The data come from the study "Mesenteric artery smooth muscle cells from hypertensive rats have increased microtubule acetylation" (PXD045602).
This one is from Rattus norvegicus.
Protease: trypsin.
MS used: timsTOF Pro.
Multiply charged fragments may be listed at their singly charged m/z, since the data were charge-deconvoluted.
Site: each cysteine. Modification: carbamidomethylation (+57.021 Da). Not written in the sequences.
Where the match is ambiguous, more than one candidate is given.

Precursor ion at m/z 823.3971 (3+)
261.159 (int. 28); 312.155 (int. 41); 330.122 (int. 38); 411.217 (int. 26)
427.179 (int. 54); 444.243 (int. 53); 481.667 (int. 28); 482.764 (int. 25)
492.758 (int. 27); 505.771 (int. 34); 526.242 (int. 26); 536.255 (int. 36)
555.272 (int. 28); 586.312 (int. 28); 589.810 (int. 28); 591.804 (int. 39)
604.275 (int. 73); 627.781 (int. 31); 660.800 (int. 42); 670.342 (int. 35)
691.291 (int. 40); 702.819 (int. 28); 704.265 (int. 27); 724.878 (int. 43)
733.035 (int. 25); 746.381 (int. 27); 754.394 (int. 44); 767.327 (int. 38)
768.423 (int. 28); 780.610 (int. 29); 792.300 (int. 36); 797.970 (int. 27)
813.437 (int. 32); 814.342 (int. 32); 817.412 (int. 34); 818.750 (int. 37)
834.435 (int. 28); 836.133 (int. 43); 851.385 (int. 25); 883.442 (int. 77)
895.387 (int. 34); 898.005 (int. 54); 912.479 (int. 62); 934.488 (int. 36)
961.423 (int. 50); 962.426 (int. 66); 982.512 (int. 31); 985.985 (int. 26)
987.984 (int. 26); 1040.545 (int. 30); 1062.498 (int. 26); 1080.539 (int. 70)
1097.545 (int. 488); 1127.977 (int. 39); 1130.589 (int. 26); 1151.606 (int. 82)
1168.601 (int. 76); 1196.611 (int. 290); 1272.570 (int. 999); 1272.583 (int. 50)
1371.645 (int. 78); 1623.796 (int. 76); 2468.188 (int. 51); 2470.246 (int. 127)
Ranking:
#1 GELKGPSVDVDVPDVDLECPEAK, fairly high, 90%
Explained intensity: 34% | Bonds covered: 8 of 22 | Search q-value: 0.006 | Protein match: AHNAK nucleoprotein (Ahnak, A0ABK0LFP9) | Species: Rattus norvegicus | Precursor neutral mass: 2467.169 Da | Residues whose order the peaks leave open: G1-V8, P13-V15, D16-E18, P20-K23
Peak identities:
261.159 (int. 28) unassigned; 312.155 (int. 41) int. DVP; 330.122 (int. 38) unassigned; 411.217 (int. 26) b4-NH3
427.179 (int. 54) int. DVPD; 444.243 (int. 53) y4; 481.667 (int. 28) unassigned; 482.764 (int. 25) b10-H2O++
492.758 (int. 27) unassigned; 505.771 (int. 34) unassigned; 526.242 (int. 26) unassigned; 536.255 (int. 36) unassigned
555.272 (int. 28) unassigned; 586.312 (int. 28) unassigned; 589.810 (int. 28) b12-H2O++; 591.804 (int. 39) unassigned
604.275 (int. 73) y5; 627.781 (int. 31) y11-H2O++; 660.800 (int. 42) unassigned; 670.342 (int. 35) unassigned
691.291 (int. 40) unassigned; 702.819 (int. 28) unassigned; 704.265 (int. 27) unassigned; 724.878 (int. 43) unassigned
733.035 (int. 25) unassigned; 746.381 (int. 27) unassigned; 754.394 (int. 44) unassigned; 767.327 (int. 38) unassigned
768.423 (int. 28) b8; 780.610 (int. 29) unassigned; 792.300 (int. 36) unassigned; 797.970 (int. 27) unassigned
813.437 (int. 32) unassigned; 814.342 (int. 32) unassigned; 817.412 (int. 34) unassigned; 818.750 (int. 37) unassigned
834.435 (int. 28) unassigned; 836.133 (int. 43) unassigned; 851.385 (int. 25) unassigned; 883.442 (int. 77) b9
895.387 (int. 34) unassigned; 898.005 (int. 54) unassigned; 912.479 (int. 62) unassigned; 934.488 (int. 36) unassigned
961.423 (int. 50) y8; 962.426 (int. 66) unassigned; 982.512 (int. 31) b10; 985.985 (int. 26) unassigned
987.984 (int. 26) unassigned; 1040.545 (int. 30) unassigned; 1062.498 (int. 26) unassigned; 1080.539 (int. 70) unassigned
1097.545 (int. 488) b11; 1127.977 (int. 39) unassigned; 1130.589 (int. 26) unassigned; 1151.606 (int. 82) unassigned
1168.601 (int. 76) unassigned; 1196.611 (int. 290) b12; 1272.570 (int. 999) unassigned; 1272.583 (int. 50) y11
1371.645 (int. 78) y12; 1623.796 (int. 76) unassigned; 2468.188 (int. 51) precursor; 2470.246 (int. 127) unassigned